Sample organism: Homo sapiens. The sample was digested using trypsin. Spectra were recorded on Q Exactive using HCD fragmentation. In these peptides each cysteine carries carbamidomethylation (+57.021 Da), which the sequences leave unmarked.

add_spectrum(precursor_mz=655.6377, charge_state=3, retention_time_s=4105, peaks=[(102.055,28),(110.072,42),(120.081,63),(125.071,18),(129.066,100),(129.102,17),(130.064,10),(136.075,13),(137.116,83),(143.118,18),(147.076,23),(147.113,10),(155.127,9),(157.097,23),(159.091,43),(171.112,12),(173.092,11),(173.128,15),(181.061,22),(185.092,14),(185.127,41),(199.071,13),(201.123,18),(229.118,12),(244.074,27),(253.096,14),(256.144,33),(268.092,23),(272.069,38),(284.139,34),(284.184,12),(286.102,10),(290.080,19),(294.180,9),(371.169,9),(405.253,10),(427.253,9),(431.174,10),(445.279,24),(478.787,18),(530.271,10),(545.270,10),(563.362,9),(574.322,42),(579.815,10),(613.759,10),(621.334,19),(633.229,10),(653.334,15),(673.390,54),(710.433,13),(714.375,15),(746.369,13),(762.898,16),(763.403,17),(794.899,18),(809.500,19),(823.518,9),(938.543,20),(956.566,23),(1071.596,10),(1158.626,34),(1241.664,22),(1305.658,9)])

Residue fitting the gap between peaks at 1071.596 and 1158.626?
Between the peaks lies a gap of 87.030, matching serine (S), for which the residue mass is 87.032.

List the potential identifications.
ECSPWM[Oxidation]SDFK[Label:13C(6)15N(2)]VEFLR[Label:13C(6)15N(4)] (high)

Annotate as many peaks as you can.
102.055 a1 | 120.081 immonium F | 159.091 immonium W | 185.127 y1 | 272.069 b2-H2O | 290.080 b2 | 371.169 int. SPW | 405.253 y6++ | 431.174 int. PWM[Oxidation] | 445.279 y3 | 478.787 y7++ | 530.271 y12+++ | 574.322 y4 | 579.815 y9++ | 621.334 y10-CH4SO++ | 633.229 int. PWM[Oxidation]SD | 653.334 y10++ | 673.390 y5 | 714.375 y11-CH4SO++ | 746.369 y11++ | 762.898 y12-CH4SO++ | 763.403 y12-CH4SO++ isotope | 794.899 y12++ | 809.500 y6 | 956.566 y7 | 1071.596 y8 | 1158.626 y9 | 1241.664 y10-CH4SO | 1305.658 y10